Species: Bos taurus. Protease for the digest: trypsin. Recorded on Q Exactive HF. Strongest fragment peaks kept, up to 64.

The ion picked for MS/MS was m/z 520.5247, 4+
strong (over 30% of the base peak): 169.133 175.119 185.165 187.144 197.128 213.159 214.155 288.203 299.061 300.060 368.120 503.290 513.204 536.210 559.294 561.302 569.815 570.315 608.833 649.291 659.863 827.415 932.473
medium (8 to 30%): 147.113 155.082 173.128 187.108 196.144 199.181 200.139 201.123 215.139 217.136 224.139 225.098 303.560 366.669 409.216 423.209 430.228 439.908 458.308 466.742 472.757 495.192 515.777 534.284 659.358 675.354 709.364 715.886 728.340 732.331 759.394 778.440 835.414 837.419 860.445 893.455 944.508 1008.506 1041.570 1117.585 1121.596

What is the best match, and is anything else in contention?
HDDPALTLVSGLTSNKPADK (prob. 99%)

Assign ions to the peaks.
536.210: b(5); 559.294: y(11)^2; 608.833: y(12)^2; 368.120: b(3); 649.291: b(6); 732.331: b(7)-H2O; 759.394: y(7); 430.228: y(4); 860.445: y(8); 225.098: a(2); 147.113: y(1); 515.777: y(10)^2; 715.886: y(14)^2; 423.209: b(8)-H2O^2; 1117.585: y(11); 366.669: b(7)-H2O^2